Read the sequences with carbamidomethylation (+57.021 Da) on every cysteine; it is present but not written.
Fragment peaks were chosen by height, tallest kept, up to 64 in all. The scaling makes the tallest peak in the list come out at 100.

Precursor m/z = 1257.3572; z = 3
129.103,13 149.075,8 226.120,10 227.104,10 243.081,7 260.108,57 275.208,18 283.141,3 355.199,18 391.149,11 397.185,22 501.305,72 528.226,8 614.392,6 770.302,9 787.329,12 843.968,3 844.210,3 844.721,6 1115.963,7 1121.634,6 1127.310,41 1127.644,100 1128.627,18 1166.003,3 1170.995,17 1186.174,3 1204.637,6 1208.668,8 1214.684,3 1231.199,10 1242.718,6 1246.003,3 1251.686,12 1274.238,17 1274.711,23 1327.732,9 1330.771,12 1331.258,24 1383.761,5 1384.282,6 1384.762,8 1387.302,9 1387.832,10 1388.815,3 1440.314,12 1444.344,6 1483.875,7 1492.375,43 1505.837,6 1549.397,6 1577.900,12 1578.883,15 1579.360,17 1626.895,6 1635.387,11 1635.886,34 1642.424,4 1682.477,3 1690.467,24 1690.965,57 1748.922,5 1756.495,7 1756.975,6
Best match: MQMPQGNPLLLSHTLQELLARDTVQVELIPEKK (probable, 90%)
Modified residues: none; Elemental formula: C166H281N45O50S2; Precursor mass error: +6.0 ppm; Cleavages seen: 10 of 32; Protein's organism: Homo sapiens; Residues whose order the peaks leave open: M1-Q2, P4-Q5, P8-L9, L11-L28, P30-E31
Assignments: 129.103 = y1-H2O, 243.081 = b2-NH3, 260.108 = b2, 275.208 = y2, 283.141 = int PQG, 355.199 = int PEK, 391.149 = b3, 397.185 = int PQGN, 501.305 = y4, 614.392 = y5, 770.302 = b7-NH3, 787.329 = b7, 1127.310 = y30^3+, 1127.644 = y30^3+ 13C, 1170.995 = y31^3+, 1251.686 = precursor-NH3^3+, 1330.771 = y23^2+, 1387.302 = y24^2+, 1483.875 = y26-NH3^2+, 1492.375 = y26^2+, 1549.397 = y27^2+, 1577.900 = y28^2+, 1635.387 = b29^2+, 1635.886 = b29^2+ 13C, 1690.467 = y30^2+, 1690.965 = y30^2+ 13C

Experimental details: This one is from Homo sapiens. The protease used was trypsin. The data were collected using HCD fragmentation.